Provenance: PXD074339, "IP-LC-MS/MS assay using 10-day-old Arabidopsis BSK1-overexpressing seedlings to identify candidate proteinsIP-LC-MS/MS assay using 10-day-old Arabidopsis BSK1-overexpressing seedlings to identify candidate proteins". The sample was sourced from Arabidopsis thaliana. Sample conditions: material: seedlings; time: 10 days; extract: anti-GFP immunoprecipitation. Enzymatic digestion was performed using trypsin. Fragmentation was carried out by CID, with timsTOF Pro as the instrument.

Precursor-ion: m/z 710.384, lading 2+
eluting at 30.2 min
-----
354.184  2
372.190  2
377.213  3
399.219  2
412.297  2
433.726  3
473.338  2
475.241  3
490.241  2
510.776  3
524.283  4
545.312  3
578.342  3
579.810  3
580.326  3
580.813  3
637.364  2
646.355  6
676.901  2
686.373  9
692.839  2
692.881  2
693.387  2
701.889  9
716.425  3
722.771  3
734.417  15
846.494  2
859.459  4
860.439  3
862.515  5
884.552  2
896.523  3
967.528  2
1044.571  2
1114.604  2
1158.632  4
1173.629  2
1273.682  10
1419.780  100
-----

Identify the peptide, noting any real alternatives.
KDQWKPIFETK (0.99)

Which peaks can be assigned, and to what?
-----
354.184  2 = b3-H2O+
372.190  2 = b3+
377.213  3 = y3+
399.219  2 = ?
412.297  2 = ?
433.726  3 = ?
473.338  2 = ?
475.241  3 = ?
490.241  2 = ?
510.776  3 = ?
524.283  4 = y4+
545.312  3 = ?
578.342  3 = ?
579.810  3 = ?
580.326  3 = y9-NH3++
580.813  3 = ?
637.364  2 = y5+
646.355  6 = y10++
676.901  2 = ?
686.373  9 = b5+
692.839  2 = ?
692.881  2 = ?
693.387  2 = ?
701.889  9 = precursor-NH3++
716.425  3 = ?
722.771  3 = ?
734.417  15 = y6+
846.494  2 = ?
859.459  4 = ?
860.439  3 = ?
862.515  5 = y7+
884.552  2 = ?
896.523  3 = ?
967.528  2 = ?
1044.571  2 = ?
1114.604  2 = ?
1158.632  4 = y9-H2O+
1173.629  2 = ?
1273.682  10 = b10+
1419.780  100 = precursor+
-----